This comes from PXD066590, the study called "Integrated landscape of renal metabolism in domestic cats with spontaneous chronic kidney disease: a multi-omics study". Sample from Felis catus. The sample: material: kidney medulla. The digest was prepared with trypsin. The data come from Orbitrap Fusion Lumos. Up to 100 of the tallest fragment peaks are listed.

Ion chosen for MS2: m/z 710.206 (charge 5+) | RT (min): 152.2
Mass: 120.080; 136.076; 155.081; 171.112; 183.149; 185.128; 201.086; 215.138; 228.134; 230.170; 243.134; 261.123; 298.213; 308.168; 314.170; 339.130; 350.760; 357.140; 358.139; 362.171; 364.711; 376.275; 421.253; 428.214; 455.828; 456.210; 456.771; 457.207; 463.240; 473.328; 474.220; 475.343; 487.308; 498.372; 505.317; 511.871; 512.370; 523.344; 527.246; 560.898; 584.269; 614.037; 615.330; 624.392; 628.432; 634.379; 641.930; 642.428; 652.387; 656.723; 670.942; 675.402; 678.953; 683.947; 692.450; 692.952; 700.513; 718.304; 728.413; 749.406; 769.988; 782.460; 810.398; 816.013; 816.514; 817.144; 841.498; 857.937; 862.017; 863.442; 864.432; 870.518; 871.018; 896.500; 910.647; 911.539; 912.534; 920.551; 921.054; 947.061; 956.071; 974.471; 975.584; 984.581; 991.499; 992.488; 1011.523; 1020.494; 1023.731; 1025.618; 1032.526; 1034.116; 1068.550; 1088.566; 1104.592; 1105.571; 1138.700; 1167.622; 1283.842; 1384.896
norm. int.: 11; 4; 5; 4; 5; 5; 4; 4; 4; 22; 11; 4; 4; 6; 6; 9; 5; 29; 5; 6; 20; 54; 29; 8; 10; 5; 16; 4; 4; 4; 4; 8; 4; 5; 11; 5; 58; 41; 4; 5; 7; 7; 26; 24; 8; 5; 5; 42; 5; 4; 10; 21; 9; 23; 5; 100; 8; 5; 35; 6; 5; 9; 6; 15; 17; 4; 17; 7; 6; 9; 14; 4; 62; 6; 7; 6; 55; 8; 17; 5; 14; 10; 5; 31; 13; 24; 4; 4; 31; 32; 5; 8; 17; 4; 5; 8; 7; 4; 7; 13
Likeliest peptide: [+229.1629]-IK[+229.1629]PLLPYTPGSDVAGVIEAVGDNASTFK[+229.1629]
Estimated probability: 99%
Modified residues: a TMT 6/10/11-plex tag on the N-terminus, a TMT 6/10/11-plex tag on K2 and a TMT 6/10/11-plex tag on K28 | Monoisotopic mass: 3545.9954 Da | Intensity explained: 57% | Backbone bonds with an ion: 20 of 27 | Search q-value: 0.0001 | Protein's organism: Felis catus
Ions assigned:
120.080: immonium F
136.076: immonium Y
155.081: int. PG
171.112: int. VA
201.086: int. EA
215.138: int. IE-CO
228.134: int. VAG
230.170: cleaved tag
243.134: int. IE
261.123: int. PY
314.170: int. IEA
350.760: b2++
357.140: int. PGSD
362.171: int. PYT
376.275: y1
455.828: b4++
456.210: int. PGSDV
512.370: b5++
523.344: y2
527.246: int. PGSDVA
560.898: b6++
624.392: y3
642.428: b7++
683.947: b8-H2O++
692.952: b8++
700.513: b2
769.988: b10++
782.460: y5
862.017: b12-H2O++
871.018: b12++
896.500: y6
910.647: b4
911.539: b13-H2O++
920.551: b13++
921.054: b13++ isotope
947.061: b14-H2O++
956.071: b14++
975.584: b15-H2O++
984.581: b15++
1011.523: y7
1023.731: b5
1034.116: b16++
1068.550: y8
1167.622: y9
1283.842: b7
1384.896: b8